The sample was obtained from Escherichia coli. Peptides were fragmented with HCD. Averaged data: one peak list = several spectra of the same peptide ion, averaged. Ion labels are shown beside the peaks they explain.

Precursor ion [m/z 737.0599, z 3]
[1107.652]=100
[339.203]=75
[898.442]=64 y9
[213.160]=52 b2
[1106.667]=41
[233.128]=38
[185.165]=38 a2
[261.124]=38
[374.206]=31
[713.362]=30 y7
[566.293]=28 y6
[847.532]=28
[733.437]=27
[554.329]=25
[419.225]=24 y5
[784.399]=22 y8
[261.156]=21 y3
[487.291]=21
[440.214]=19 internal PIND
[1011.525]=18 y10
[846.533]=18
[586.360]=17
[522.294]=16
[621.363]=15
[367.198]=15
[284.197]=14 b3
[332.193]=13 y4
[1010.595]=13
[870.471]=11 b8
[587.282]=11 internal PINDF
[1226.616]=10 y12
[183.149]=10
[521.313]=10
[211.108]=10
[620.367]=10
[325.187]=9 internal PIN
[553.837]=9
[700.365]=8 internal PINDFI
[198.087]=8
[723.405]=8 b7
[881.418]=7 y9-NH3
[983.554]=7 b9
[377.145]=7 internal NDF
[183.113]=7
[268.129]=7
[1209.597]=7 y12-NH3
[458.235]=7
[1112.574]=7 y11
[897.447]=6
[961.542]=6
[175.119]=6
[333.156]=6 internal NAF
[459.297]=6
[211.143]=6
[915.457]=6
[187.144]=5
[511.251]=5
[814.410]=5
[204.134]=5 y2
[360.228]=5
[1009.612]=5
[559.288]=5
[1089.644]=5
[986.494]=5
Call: VLAPINDFINTLNAFFSAGGK
Confidence: 99%
Alternatives: none
Matched intensity: 40%
Bonds covered: 15 of 20
From protein: Shikimate dehydrogenase (NADP(+)) (aroE, P15770)
Position in protein: 36-56